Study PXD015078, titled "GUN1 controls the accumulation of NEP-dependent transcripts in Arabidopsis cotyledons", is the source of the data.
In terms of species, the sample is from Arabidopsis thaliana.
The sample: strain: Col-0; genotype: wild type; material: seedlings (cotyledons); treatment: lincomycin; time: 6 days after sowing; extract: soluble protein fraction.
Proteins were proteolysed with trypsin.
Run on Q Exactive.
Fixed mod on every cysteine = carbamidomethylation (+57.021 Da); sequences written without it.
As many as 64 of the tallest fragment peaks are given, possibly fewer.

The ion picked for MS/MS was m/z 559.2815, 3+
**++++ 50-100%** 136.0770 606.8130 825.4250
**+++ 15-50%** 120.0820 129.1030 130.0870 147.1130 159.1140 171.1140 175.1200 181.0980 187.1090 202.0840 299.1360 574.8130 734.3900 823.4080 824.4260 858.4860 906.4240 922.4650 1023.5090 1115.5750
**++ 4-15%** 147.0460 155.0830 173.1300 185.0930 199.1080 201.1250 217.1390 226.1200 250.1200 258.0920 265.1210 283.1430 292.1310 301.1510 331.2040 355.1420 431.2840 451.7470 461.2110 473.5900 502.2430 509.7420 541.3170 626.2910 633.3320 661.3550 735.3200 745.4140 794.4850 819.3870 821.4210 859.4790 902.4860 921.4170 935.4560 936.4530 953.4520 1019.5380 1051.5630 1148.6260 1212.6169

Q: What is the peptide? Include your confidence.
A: VSNYPPCPKPEM[+15.9949]IK
Reliability: near certain

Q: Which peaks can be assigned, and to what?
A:
| m/z | ion |
|---|---|
| 129.10 | y1-18 |
| 130.09 | y1-17 |
| 136.08 | Imm-Y |
| 147.11 | y1 |
| 159.11 | a2 |
| 187.11 | b2 |
| 283.14 | b3-18 |
| 301.15 | b3 |
| 574.81 | y10-64^2+ |
| 606.81 | y10^2+ |
| 626.29 | b11-18^2+ |
| 633.33 | y5 |
| 794.49 | y7-64 |
| 858.49 | y7 |
| 1051.56 | y9-64 |
| 1115.58 | y9 |
| 1148.63 | y10-64 |
| 1212.62 | y10 |